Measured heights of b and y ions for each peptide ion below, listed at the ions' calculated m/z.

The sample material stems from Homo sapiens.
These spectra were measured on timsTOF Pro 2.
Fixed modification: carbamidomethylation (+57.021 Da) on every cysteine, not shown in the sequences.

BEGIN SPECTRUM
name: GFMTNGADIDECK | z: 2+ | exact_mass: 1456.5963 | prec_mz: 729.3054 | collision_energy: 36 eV
        mass    abundance          Ion
     205.097        81.84           b2
     307.143        92.58           y2
     437.185        49.58           b4
     664.297       100.00           y5
     779.324        54.54           y6
     850.361        36.35           y7
     907.383        45.46           y8
     907.398        41.33           b9
    1021.425        55.37           y9
    1022.425        35.55          b10
    1122.473        69.43          y10
END SPECTRUM

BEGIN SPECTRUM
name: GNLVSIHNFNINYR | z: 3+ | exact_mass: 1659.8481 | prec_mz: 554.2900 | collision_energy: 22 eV
        mass    abundance          Ion
     285.156        32.91           b3
     338.182        19.14           y2
     384.224        17.08           b4
     452.225        32.10           y3
     491.759        31.88         b9++
     539.265        34.16         y8++
     565.309        18.93           y4
     595.807        34.57         y9++
     605.322        10.91        b11++
     639.323        63.38        y10++
     679.352        19.14           y5
     688.857       100.00        y11++
     745.399        31.88        y12++
     826.421        33.74           y6
     940.464        27.56           y7
    1077.522        17.29           y8
END SPECTRUM

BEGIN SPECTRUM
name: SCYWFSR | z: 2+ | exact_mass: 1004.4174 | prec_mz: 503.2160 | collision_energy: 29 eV
        mass    abundance          Ion
     248.070       100.00           b2
     262.151        61.38           y2
     409.219        29.66           y3
     411.133        43.46           b3
     595.299        96.53           y4
     758.362        82.76           y5
     918.393        30.35           y6
END SPECTRUM

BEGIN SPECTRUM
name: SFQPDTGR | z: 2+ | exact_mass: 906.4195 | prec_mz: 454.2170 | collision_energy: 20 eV
        mass    abundance          Ion
     235.108        18.74           b2
     333.188        23.62           y3
     363.166        18.74           b3
     448.215        16.06           y4
     545.268       100.00           y5
     673.326        37.79           y6
END SPECTRUM

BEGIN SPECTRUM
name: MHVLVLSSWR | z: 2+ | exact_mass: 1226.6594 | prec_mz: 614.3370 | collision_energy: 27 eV
        mass    abundance          Ion
     269.107         4.33           b2
     368.175        22.47           b3
     448.230        32.79           y3
     481.259        38.96           b4
     535.262        25.78           y4
     580.328        30.93           b5
     648.346        26.81           y5
     693.412        25.78           b6
     747.415        24.33           y6
     780.444        17.32           b7
     860.499       100.00           y7
     959.567        44.34           y8
    1096.626        15.05           y9
END SPECTRUM

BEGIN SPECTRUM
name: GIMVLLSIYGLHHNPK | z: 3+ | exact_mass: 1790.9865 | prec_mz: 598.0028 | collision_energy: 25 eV
        mass    abundance          Ion
     302.153        82.76           b3
     358.208        40.99           y3
     401.222        38.31           b4
     514.306        49.41           b5
     539.793        59.38         y9++
     583.309        68.60        y10++
     627.390        28.34           b6
     632.326        53.66           y5
     639.851        63.23        y11++
     696.393        73.58        y12++
     714.422        40.23           b7
     745.928        88.53        y13++
     811.448       100.00        y14++
     965.495        47.90           y8
    1165.611        23.38          y10
END SPECTRUM

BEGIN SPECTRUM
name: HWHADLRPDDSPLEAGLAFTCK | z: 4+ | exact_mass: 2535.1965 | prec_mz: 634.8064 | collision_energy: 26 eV
        mass    abundance          Ion
     307.143        32.28           y2
     324.146        11.38           b2
     370.194        36.50         y6++
     408.191        21.42           y3
     434.223        19.04         y8++
     461.204        30.69           b3
     555.260        33.59           y4
     622.284        35.72        b10++
     626.297        36.50           y5
     647.268        14.03           b5
     665.800       100.00        b11++
     739.381        13.49           y6
     770.868        98.39        b13++
     796.402        58.20           y7
     835.390        42.33        b14++
     867.439        22.49           y8
     870.908        13.23        b15++
     899.419        49.73        b16++
     955.961        27.51        b17++
     991.479        42.60        b18++
     996.482        29.88           y9
END SPECTRUM

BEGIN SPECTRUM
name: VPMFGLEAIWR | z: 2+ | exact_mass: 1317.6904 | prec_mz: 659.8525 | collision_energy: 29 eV
        mass    abundance          Ion
     475.237        31.01           b4
     532.259        78.08           b5
     545.319        93.07           y4
     645.343        87.16           b6
     674.362        30.49           y5
     844.468       100.00           y7
     991.536        46.53           y8
    1122.576        63.62           y9
END SPECTRUM

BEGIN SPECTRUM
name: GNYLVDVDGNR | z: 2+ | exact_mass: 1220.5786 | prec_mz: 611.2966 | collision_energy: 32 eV
        mass    abundance          Ion
     172.072        47.56           b2
     335.135        62.65           b3
     346.183         4.00           y3
     448.219        38.67           b4
     461.210        28.88           y4
     547.287        29.79           b5
     560.279        52.44           y5
     662.314        28.88           b6
     675.306       100.00           y6
     774.374        75.54           y7
     887.458        37.77           y8
    1050.521        43.12           y9
END SPECTRUM

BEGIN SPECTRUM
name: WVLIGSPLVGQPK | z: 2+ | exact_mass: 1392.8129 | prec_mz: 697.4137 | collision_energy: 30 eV
        mass    abundance          Ion
     244.166        37.74           y2
     286.155        53.08           b2
     399.239       100.00           b3
     429.246        39.04           y4
     512.323        75.78           b4
     528.314        24.49           y5
     569.345        36.47           b5
     656.377        32.40           b6
     738.451        27.05           y7
     825.483        27.29           y8
     866.513        20.41           b8
     882.504        45.41           y9
     965.582        29.35           b9
     995.588        47.46          y10
    1022.603        23.47          b10
    1108.672        44.38          y11
    1150.662        29.86          b11
    1207.741        19.64          y12
END SPECTRUM

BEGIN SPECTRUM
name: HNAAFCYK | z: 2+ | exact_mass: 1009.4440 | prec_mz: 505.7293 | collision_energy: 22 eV
        mass    abundance          Ion
     252.109        81.20           b2
     310.176        99.56           y2
     323.146        49.15           b3
     394.183        61.52           b4
     470.207        65.38           y3
     541.252        71.39           b5
     617.275        37.18           y4
     688.312        72.66           y5
     701.282        58.11           b6
     759.349       100.00           y6
     864.346        70.51           b7
     873.392        79.05           y7
END SPECTRUM